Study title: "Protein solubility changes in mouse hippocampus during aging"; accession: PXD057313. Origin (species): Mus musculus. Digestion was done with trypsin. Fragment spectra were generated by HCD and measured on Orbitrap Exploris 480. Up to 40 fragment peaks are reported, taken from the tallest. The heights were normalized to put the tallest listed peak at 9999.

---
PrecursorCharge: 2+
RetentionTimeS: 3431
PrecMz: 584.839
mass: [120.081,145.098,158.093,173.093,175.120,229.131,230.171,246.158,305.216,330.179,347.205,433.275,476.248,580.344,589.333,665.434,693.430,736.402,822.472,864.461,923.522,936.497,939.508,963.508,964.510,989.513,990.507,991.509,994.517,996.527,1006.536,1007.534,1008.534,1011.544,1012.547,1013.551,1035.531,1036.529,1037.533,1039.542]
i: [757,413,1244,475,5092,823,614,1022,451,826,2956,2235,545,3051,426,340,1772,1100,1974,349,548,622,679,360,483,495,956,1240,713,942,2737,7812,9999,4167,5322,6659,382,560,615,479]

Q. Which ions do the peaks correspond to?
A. 175.120 [y1], 246.158 [y2], 347.205 [y3], 476.248 [y4], 589.333 [y5], 736.402 [y6], 433.275 [b1], 580.344 [b2], 693.430 [b3], 822.472 [b4], 923.522 [b5], 158.093 [y1-NH3], 229.131 [y2-NH3], 330.179 [y3-NH3], 665.434 [a3], 120.081 [Imm-F], 305.216 [tag ion]

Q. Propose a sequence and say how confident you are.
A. (tmtpro)-QFIETAR
Posterior probability: 99%
Runners-up: none in contention

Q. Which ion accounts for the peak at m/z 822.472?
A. The signal at m/z 822.472 is annotated b4: the first 4 residues (QFIE), charge 1+.

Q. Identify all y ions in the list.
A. y1, y2, y3, y4, y5 and y6.

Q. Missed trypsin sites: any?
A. It has none.